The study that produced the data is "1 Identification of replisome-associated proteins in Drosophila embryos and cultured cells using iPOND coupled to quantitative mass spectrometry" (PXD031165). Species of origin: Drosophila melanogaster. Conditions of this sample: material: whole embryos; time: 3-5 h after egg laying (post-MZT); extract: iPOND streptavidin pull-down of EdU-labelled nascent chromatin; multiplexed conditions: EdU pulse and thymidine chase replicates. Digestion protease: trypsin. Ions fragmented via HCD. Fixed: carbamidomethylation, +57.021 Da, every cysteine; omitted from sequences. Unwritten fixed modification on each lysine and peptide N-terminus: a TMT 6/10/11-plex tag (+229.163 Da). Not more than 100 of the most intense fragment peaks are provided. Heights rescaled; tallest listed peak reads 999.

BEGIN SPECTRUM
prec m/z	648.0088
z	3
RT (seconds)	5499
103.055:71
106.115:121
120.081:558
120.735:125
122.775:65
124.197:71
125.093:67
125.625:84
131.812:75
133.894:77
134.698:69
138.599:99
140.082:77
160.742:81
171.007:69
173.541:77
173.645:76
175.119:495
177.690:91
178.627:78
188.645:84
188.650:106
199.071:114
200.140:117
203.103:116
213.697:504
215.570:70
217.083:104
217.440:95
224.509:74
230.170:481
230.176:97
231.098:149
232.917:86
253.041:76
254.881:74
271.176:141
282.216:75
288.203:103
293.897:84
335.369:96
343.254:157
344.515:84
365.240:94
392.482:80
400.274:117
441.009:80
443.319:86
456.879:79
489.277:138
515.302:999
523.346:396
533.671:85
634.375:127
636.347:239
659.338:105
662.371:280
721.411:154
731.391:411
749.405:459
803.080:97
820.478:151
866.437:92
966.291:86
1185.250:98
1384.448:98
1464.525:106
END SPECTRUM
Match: LGDFSVIDTEFSNIR
Posterior probability: 0.99
Next best: nothing close
Modifications: only the fixed ones; Formula: C84[13C]4H137N20[15N]O28; Monoisotopic mass: 1941.0046 Da; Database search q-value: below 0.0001; Precursor neutral mass: 1941.005 Da; Residues whose order the peaks leave open: V6-D8, T9-E10, S12-N13
Explained peaks:
* 515.302 = b3
* 120.081 = F immonium
* 175.119 = y1
* 230.170 = cleaved tag
* 749.405 = b5
* 731.391 = b5-H2O
* 662.371 = b4
* 636.347 = y5
* 343.254 = b1
* 721.411 = a5
* 231.098 = internal TE
* 271.176 = y2-NH3
* 489.277 = y4
* 634.375 = a4
* 400.274 = b2
* 203.103 = internal TE-CO
* 199.071 = internal DT-H2O
* 217.083 = internal DT
* 288.203 = y2
* 866.437 = y7